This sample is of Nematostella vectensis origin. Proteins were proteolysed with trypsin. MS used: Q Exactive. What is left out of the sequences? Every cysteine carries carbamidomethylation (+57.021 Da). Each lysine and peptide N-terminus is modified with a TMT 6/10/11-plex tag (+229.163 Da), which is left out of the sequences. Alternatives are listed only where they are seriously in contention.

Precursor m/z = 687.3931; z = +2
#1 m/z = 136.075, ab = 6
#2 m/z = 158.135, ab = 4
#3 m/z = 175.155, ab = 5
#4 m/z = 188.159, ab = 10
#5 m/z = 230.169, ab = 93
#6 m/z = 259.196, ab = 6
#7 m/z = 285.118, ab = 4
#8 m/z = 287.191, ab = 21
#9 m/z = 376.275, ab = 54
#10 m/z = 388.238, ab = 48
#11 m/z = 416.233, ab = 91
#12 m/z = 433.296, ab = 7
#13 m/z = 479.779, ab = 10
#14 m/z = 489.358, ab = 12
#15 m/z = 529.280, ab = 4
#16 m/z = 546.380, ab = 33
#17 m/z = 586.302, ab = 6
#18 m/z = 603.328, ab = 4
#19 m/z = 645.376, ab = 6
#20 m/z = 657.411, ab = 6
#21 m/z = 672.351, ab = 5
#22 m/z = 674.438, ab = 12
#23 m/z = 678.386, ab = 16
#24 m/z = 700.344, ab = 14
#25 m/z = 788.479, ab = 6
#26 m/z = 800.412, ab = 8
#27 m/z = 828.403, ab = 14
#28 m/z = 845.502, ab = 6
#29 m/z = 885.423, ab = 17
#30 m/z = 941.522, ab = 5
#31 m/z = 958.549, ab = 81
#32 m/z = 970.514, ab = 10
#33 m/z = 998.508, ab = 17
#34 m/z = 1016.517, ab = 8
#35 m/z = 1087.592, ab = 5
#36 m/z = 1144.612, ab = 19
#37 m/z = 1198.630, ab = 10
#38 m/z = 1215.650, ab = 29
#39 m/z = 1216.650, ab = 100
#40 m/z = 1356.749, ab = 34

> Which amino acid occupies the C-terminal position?
K, lysine.

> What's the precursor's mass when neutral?
The expression (m/z − 1.00728) × 2 evaluates to 1372.772 Da.

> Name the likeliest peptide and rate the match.
GEP(+15.99)GNQGLK - 90%

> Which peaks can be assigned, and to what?
230.169 → intact tag
259.196 → a1
285.118 → internal P(+15.99)GN
287.191 → b1
376.275 → y1
388.238 → a2
416.233 → b2
479.779 → y7(2+)
489.358 → y2
529.280 → b3
546.380 → y3
586.302 → b4
657.411 → y4-NH3
672.351 → a5
674.438 → y4
678.386 → precursor-H2O(2+)
700.344 → b5
788.479 → y5
800.412 → a6
828.403 → b6
845.502 → y6
885.423 → b7
941.522 → y7-NH3
958.549 → y7
970.514 → a8
998.508 → b8
1087.592 → y8

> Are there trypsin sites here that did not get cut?
The peptide contains none.

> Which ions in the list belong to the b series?
b1, b2, b3, b4, b5, b6, b7 and b8.

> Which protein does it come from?
Collagen IV NC1 domain-containing protein (V9GW22), residues 296 to 304; number of other genes with the same peptide: 2.

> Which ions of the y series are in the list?
y1, y2, y3, y4, y5, y6, y7 and y8.